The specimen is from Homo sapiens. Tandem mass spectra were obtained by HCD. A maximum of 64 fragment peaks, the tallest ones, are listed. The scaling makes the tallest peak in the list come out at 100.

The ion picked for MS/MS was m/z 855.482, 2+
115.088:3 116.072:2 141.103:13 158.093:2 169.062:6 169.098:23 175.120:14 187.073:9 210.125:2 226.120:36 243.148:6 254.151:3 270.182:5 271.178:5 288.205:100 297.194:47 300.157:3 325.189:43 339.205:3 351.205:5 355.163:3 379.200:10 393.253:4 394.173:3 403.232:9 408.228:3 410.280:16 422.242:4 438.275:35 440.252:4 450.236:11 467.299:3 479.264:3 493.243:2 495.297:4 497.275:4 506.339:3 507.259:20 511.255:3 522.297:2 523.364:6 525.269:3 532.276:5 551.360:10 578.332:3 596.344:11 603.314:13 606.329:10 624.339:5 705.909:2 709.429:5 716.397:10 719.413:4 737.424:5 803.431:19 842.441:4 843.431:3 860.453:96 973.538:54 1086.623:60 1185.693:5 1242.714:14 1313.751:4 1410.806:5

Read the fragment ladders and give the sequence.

Precursor m/z = 855.482, charge = 2+, neutral mass = 1708.949 Da.

y ions in order from the C-terminus, measured from water plus a proton (19.018):
y1 175.120: +156.102 = R
y2 288.205: +113.085 = L/I
y3 403.232: +115.027 = D
y4 532.276: +129.044 = E
y5 603.314: +71.038 = A
y6 716.397: +113.083 = L/I
y7 803.431: +87.034 = S
y8 860.453: +57.022 = G
y9 973.538: +113.085 = L/I
y10 1086.623: +113.085 = L/I
y11 1185.693: +99.070 = V
y12 1242.714: +57.021 = G
y13 1313.751: +71.037 = A
y14 1410.806: +97.055 = P
Between the last y ion and the whole peptide (MH+): 299.15 = a gap, perhaps L/I + W

b series, N-terminal end first, starting from the mass of a proton (1.007):
b ion 187.073: +186.066 = a gap, perhaps W, or A + D, or E + G
b ion 300.157: +113.084 = L/I
b ion 525.269: +225.112 = a gap, perhaps P + Q
b ion 624.339: +99.070 = V
b ion 737.424: +113.085 = L/I

From these steps alone: [186.066]LPAGVLLGSLAEDLR. Any L could be I.

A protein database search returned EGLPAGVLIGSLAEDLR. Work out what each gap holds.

186.066 Da is EG, whose residues add up to 186.064.
The whole peptide comes to 1708.936 Da, against 1708.949 measured.

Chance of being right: 0.99
Peak labels:
288.21  y2
860.45  y8
1086.62  y10
973.54  y9
325.19  int(PAGV)
226.12  int(PAG)
438.28  int(PAGVL)
169.10  int(PA)
507.26  b6-H2O
803.43  y7
175.12  y1
1242.71  y12
603.31  y5
141.10  int(PA-CO)
596.34  a7
450.24  b5-H2O
551.36  int(PAGVLI)
716.40  y6
606.33  b7-H2O
379.20  b4-H2O
403.23  y3
187.07  b2
169.06  b2-H2O
1410.81  y14
624.34  b7
271.18  y2-NH3
1185.69  y11
532.28  y4
709.43  a8
270.18  int(GVL)
737.42  b8
842.44  y8-H2O
497.28  a6
1313.75  y13
719.41  b8-H2O
339.21  int(GLPA)
843.43  y8-NH3
525.27  b6
300.16  b3
158.09  y1-NH3
705.91  y14²⁺